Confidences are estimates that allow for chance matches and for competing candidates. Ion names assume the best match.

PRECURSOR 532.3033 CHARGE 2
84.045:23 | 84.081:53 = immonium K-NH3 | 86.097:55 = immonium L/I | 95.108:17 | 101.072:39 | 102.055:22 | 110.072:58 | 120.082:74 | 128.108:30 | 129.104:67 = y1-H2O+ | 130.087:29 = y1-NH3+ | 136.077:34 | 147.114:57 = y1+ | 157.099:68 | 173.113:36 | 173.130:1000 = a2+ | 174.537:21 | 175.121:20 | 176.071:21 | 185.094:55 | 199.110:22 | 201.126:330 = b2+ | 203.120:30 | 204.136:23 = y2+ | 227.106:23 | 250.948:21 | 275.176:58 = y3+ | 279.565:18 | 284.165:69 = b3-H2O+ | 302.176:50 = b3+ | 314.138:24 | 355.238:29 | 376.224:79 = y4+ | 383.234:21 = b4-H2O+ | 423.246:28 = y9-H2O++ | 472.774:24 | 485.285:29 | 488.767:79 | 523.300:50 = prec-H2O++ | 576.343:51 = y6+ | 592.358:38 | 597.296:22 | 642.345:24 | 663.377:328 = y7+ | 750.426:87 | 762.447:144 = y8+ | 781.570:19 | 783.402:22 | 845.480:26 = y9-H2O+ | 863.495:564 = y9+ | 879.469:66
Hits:
1. TVTVSSLTAGK (confidence 0.99)
Mods: none | Elemental formula: C45H82N12O17 | Monoisotopic mass: 1062.5921 Da | Error: -0.0 ppm | Matched intensity: 74% | Bonds covered: 8 of 10

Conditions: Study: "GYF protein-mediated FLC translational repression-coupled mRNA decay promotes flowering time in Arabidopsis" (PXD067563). Material from Arabidopsis thaliana was analysed. Sample conditions: material: seedlings; time: 1 week old; genotype: wild type; treatment: GFP-Trap pull-down; extract: GFP-Trap immunoprecipitate, on-bead digest. Proteolysis: trypsin. Acquisition details: instrument Orbitrap Eclipse, fragmentation HCD.